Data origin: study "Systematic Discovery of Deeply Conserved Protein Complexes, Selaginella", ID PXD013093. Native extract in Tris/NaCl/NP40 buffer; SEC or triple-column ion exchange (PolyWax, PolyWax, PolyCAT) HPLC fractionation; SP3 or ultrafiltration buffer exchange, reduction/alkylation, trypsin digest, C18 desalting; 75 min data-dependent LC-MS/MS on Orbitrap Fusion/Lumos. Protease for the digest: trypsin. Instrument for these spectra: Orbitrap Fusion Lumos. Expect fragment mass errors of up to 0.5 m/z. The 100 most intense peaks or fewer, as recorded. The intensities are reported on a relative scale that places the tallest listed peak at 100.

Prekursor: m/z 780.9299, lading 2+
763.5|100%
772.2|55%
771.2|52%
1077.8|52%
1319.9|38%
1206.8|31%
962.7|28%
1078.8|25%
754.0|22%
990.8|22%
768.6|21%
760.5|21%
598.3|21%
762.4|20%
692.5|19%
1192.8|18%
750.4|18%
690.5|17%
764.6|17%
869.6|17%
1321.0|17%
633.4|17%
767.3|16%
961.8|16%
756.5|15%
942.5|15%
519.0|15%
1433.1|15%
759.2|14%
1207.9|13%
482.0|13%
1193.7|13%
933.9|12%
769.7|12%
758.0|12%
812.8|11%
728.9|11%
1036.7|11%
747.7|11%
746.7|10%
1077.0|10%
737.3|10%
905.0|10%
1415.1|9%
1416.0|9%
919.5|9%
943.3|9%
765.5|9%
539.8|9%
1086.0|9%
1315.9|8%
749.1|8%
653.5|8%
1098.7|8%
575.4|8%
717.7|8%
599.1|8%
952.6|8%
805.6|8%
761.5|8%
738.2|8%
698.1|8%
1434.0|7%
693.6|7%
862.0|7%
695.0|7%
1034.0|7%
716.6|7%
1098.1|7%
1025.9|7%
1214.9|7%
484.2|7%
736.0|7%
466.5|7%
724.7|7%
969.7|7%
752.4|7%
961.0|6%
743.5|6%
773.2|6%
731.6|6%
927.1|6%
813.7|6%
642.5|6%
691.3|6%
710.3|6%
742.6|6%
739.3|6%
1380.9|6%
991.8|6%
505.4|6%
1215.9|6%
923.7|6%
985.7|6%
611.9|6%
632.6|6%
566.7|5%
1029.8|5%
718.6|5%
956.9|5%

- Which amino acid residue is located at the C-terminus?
  Lysine, symbol K.

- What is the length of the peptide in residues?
  14 residues in total.

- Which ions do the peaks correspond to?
  b4-H2O+ 466.5
y10++ 539.8
y6+ 692.5
y6+ isotope 693.6
b7+ 756.5
parent-H2O++ 772.2
y7+ 805.6
b8+ 869.6
y8+ 933.9
b9+ 956.9
y9+ 990.8
y9+ isotope 991.8
y10+ 1077.8
y10+ isotope 1078.8
b10+ 1086.0
y11+ 1206.8
y11+ isotope 1207.9
b11+ 1214.9
b11+ isotope 1215.9
b12+ 1315.9
y12+ 1319.9
y12+ isotope 1321.0
b13+ 1415.1
b13+ isotope 1416.0
y13+ 1433.1
y13+ isotope 1434.0

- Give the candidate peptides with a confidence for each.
  KLIESGQISEETVK
Confidence: 99%

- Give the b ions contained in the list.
  b7, b8, b9, b10, b11, b12 and b13.

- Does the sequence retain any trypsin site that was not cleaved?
  Missed after K1; count 1.

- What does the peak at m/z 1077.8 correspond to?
  m/z 1077.8, ion y10+, the last 10 residues (SGQISEETVK), charge 1+.

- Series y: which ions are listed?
  y6, y7, y8, y9, y10, y11, y12 and y13.